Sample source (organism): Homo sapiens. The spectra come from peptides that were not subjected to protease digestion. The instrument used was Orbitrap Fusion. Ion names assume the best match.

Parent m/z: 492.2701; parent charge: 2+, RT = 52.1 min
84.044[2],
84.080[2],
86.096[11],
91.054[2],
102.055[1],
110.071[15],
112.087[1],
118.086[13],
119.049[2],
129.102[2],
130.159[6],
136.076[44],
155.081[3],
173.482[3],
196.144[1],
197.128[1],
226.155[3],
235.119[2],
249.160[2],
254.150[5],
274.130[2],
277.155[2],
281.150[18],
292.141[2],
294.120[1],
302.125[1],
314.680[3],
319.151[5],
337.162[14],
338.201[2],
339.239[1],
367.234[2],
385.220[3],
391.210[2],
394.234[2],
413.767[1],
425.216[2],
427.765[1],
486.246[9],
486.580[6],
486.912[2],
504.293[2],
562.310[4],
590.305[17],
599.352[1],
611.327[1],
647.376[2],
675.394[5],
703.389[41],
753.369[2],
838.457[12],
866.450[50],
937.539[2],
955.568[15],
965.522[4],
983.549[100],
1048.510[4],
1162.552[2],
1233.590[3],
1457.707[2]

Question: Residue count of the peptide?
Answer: Number of residues: 9.

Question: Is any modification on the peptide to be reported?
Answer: No, nothing to report.

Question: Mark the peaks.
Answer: 118.086 (y1 +V) | 281.150 (y2 +Y) | 394.234 (y3 +L) | 647.376 (y6 +PGV) | 337.162 (b3 +AQH) | 590.305 (b6 +PGV) | 703.389 (b7 +L) | 866.450 (b8 +Y) | 319.151 (b3-H2O) | 425.216 (b8-NH3²⁺) | 562.310 (a6) | 675.394 (a7) | 838.457 (a8) | 155.081 (internal PG) | 235.119 (internal HP) | 249.160 (internal LY-CO) | 254.150 (internal PGV) | 277.155 (internal LY) | 292.141 (internal HPG) | 367.234 (internal PGVL) | 391.210 (internal HPGV) | 84.044 (immonium Q-NH3) | 86.096 (immonium L/I) | 110.071 (immonium H) | 136.076 (immonium Y)

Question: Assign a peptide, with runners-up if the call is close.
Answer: AQHPGVLYV 0.98

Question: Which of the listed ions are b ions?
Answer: b3, b6, b7 and b8.